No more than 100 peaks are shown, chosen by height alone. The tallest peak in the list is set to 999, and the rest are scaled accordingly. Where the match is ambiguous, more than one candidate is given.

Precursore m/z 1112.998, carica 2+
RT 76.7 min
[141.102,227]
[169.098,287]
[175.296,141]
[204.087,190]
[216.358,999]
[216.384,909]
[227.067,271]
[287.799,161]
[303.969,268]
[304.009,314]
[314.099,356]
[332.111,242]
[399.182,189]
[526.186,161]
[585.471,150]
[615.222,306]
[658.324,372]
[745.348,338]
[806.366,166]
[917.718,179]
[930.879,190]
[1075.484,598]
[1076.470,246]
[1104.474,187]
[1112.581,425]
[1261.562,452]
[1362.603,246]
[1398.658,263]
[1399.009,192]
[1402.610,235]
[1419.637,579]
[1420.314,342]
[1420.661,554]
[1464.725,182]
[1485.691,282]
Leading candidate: FGGSETNLGTWGSWSGPENNK, probability 90%
Calculated mass: 2223.9821 Da | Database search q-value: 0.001 | Protein: Glucosidase 2 subunit beta (prkcsh, A0A8M2BBI5) | Observed mass: 2223.981 Da
Assignments:
658.324	y6
745.348	y7
806.366	b8
1075.484	y10
1104.474	precursor-NH3++
1261.562	y11
1362.603	y12
1402.610	y13-NH3
1419.637	y13

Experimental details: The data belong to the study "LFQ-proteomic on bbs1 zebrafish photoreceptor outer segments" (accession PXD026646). Sample source (organism): Danio rerio. Sample details: material: photoreceptor outer segments (retina); genotype: wild type sibling; time: adult, 5 months; extract: sucrose gradient enriched outer segments. Peptides were produced with trypsin as the protease. MS2 spectra: HCD, acquired on Q Exactive HF.